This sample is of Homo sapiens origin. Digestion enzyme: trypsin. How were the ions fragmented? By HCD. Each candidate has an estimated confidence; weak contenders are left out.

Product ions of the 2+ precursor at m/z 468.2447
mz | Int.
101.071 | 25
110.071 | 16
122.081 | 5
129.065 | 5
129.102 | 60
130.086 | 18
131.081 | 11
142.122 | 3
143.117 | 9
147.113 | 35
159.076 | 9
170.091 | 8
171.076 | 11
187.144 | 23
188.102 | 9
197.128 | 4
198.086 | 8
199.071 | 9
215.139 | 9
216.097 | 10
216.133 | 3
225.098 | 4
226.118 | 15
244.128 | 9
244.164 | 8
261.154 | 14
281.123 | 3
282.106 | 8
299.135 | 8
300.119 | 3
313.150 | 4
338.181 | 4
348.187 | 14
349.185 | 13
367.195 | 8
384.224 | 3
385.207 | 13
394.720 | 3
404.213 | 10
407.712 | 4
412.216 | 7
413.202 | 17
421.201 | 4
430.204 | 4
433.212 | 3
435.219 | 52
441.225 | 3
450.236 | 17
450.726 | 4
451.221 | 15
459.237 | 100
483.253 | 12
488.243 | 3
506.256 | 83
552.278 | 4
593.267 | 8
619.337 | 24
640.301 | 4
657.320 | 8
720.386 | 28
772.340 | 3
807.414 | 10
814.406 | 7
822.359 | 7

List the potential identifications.
QSTLASSNK (prob. 0.99)

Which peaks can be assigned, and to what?
y1 (147.113) | y2 (261.154) | y3 (348.187) | y4 (435.219) | y5 (506.256) | y6 (619.337) | y7 (720.386) | y8 (807.414) | y8²⁺ (404.213) | b2 (216.097) | y1-H2O (129.102) | y1-NH3 (130.086) | y2-NH3 (244.128) | y5-H2O (488.243) | b2-H2O (198.086) | b2-NH3 (199.071) | b3-H2O (299.135) | b3-NH3 (300.119) | b4-H2O (412.216) | b4-NH3 (413.202) | b5-H2O (483.253) | b7-H2O (657.320) | b8-NH3 (772.340) | a1 (101.071) | a2 (188.102) | p-H2O²⁺ (459.237) | internal AS-CO (131.081) | internal AS (159.076) | internal TL-CO (187.144) | internal TL-H2O (197.128) | internal TL (215.139)

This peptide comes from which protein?
Zinc finger protein 280D (ZNF280D, Q6N043), residues 598 to 606.

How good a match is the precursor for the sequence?
Expected m/z 468.2433; deviation +3.1 ppm.

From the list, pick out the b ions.
b2.

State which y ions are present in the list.
y1, y2, y3, y4, y5, y6, y7 and y8.